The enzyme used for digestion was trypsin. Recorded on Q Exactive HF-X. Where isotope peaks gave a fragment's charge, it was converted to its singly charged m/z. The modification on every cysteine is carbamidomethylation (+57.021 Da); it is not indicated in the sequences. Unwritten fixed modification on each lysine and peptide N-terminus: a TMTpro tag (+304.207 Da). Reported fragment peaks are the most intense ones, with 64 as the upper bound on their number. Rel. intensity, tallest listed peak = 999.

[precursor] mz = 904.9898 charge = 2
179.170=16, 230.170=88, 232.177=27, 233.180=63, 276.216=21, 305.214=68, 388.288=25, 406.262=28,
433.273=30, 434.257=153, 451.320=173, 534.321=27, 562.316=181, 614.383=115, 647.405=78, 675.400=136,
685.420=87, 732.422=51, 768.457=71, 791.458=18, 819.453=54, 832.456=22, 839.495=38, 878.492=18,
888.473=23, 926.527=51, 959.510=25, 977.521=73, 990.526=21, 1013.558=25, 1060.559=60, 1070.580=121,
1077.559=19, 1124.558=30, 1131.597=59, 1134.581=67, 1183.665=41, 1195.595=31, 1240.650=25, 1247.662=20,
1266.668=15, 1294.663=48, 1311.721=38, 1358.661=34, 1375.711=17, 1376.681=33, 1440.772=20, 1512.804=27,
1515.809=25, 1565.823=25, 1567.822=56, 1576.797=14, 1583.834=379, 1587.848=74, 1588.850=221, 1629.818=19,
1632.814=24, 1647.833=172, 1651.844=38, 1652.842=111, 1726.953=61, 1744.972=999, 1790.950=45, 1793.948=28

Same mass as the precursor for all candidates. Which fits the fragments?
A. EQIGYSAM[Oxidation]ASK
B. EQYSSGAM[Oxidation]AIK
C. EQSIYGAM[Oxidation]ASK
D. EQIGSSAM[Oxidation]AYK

Option D, EQIGSSAM[Oxidation]AYK. Per candidate, the matched b and y ions number 10 for A, 6 for B, 6 for C and 18 for D.

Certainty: confident, 99%
Explained peaks:
451.320  y1
614.383  y2
685.420  y3
832.456  y4
990.526  y6
1077.559  y7
1134.581  y8
1247.662  y9
1375.711  y10
434.257  b1
562.316  b2
675.400  b3
732.422  b4
819.453  b5
977.521  b7
1124.558  b8
1195.595  b9
1358.661  b10
768.457  y4-CH4SO
839.495  y5-CH4SO
926.527  y6-CH4SO
1013.558  y7-CH4SO
1070.580  y8-CH4SO
1183.665  y9-CH4SO
1311.721  y10-CH4SO
888.473  b6-H2O
959.510  b7-H2O
1060.559  b8-CH4SO
1131.597  b9-CH4SO
1294.663  b10-CH4SO
406.262  a1
534.321  a2
647.405  a3
791.458  a5
305.214  cleaved tag